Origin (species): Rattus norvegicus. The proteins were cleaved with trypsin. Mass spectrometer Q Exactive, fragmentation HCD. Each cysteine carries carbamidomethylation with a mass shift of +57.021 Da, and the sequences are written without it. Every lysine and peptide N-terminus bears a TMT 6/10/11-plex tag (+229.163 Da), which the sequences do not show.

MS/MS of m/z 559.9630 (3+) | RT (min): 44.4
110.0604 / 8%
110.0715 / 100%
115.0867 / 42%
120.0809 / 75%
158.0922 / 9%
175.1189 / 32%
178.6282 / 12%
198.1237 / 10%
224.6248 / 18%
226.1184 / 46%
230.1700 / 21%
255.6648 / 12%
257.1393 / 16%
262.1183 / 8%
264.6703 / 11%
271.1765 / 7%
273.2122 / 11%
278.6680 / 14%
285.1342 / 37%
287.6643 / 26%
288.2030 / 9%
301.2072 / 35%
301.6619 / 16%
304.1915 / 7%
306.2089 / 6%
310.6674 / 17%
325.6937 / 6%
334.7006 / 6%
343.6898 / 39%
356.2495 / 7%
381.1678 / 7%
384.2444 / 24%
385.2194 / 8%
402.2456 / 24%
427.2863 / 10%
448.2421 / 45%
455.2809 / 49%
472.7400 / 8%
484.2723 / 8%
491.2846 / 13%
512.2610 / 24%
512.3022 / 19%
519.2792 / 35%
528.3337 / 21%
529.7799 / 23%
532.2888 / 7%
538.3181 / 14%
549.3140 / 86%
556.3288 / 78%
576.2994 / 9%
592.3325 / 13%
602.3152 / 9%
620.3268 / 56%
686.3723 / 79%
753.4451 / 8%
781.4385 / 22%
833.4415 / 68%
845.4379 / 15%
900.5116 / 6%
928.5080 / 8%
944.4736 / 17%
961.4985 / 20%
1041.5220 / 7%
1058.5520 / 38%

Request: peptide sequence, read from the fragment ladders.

With a charge of 3+, the precursor at m/z 559.9630 amounts to 1676.867 Da as a neutral molecule.

The y series is read from the C-terminus and starts from water plus a proton (19.018):
y1 175.1189: +156.1011 = R
y2 288.2030: +113.0841 = L/I
y3 402.2456: +114.0426 = N
y4 549.3140: +147.0684 = F
y5 686.3723: +137.0583 = H
y6 833.4415: +147.0692 = F
y7 961.4985: +128.0570 = Q
y8 1058.5520: +97.0535 = P
Step from the last y ion to MH+: 619.32 = a gap (residues unknown)

We read the b series from the N-terminus, starting from a proton (1.007):
b1 301.2072: +300.1999 = A with the terminal +229.16
b2 448.2421: +147.0349 = M(+15.99)
b3 519.2792: +71.0371 = A
b4 620.3268: +101.0476 = T
b6 845.4379: +225.1111 = tentatively P + Q, order unknown

The peptide matched here is AM(+15.99)ATPQFHFNLR; its mass is calculated as 1676.866 Da. The ladders do not distinguish L from I.

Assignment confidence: 99%
Interpreted peaks: y1 (175.1189), y2 (288.2030), y3 (402.2456), y4 (549.3140), y5 (686.3723), y5^2+ (343.6898), y6 (833.4415), y7 (961.4985), y8 (1058.5520), y8^2+ (529.7799), b1 (301.2072), b2 (448.2421), b3 (519.2792), b4 (620.3268), b6 (845.4379), y1-17 (158.0922), y2-17 (271.1765), y3-17 (385.2194), y4-17 (532.2888), y7-17 (944.4736), y7-17^2+ (472.7400), y8-17 (1041.5220), b2-64 (384.2444), b3-64 (455.2809), b4-64 (556.3288), b4-18 (602.3152), b6-64 (781.4385), b7-64 (928.5080), a1 (273.2122), a3 (491.2846), a4 (592.3325), int(PQ-28) (198.1237), int(PQ) (226.1184), int(FH-28) (257.1393), int(FN) (262.1183), int(FH) (285.1342), int(HFNL) (512.2610), imm. H (110.0715), imm. F (120.0809), intact tag (230.1700)